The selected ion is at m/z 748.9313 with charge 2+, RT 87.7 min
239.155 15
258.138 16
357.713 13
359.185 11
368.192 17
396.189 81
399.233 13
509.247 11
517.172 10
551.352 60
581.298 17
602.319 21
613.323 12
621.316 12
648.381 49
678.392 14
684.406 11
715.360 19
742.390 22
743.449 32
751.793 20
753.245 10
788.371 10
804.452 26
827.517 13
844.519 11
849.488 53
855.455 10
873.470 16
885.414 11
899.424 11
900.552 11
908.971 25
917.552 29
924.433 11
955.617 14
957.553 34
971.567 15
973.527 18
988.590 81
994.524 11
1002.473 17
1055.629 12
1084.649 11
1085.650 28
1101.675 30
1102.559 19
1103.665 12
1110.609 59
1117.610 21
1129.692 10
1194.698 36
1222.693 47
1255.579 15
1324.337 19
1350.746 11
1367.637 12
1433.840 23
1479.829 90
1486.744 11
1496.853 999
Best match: (pyro)-QQGVLALRPYLQK
Estimated confidence: confident
Modified residues: cyclisation to pyroglutamate on the N-terminus
Precursor mass error: -2.0 ppm
Explained intensity: 61%
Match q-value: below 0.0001
Taxon: Homo sapiens
Order taken from the database: Q1-V4, L7-R8, P9-L11
Assigned peaks:
239.155 15 ?
258.138 16 ?
357.713 13 ?
359.185 11 ?
368.192 17 a4
396.189 81 b4
399.233 13 ?
509.247 11 ?
517.172 10 ?
551.352 60 ?
581.298 17 ?
602.319 21 ?
613.323 12 ?
621.316 12 ?
648.381 49 y5
678.392 14 ?
684.406 11 ?
715.360 19 ?
742.390 22 ?
743.449 32 ?
751.793 20 ?
753.245 10 ?
788.371 10 ?
804.452 26 ?
827.517 13 ?
844.519 11 ?
849.488 53 b8
855.455 10 ?
873.470 16 ?
885.414 11 ?
899.424 11 ?
900.552 11 ?
908.971 25 ?
917.552 29 y7
924.433 11 ?
955.617 14 ?
957.553 34 ?
971.567 15 y8-NH3
973.527 18 ?
988.590 81 y8
994.524 11 ?
1002.473 17 ?
1055.629 12 ?
1084.649 11 y9-NH3
1085.650 28 ?
1101.675 30 y9
1102.559 19 ?
1103.665 12 ?
1110.609 59 ?
1117.610 21 ?
1129.692 10 ?
1194.698 36 a11
1222.693 47 b11
1255.579 15 ?
1324.337 19 ?
1350.746 11 b12
1367.637 12 ?
1433.840 23 ?
1479.829 90 ?
1486.744 11 ?
1496.853 999 precursor

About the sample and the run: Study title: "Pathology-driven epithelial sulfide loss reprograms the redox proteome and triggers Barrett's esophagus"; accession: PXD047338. The sample comes from Homo sapiens. Sample conditions: material: esophageal biopsy. Protease for the digest: trypsin. The mass spectrometer was timsTOF Pro 2.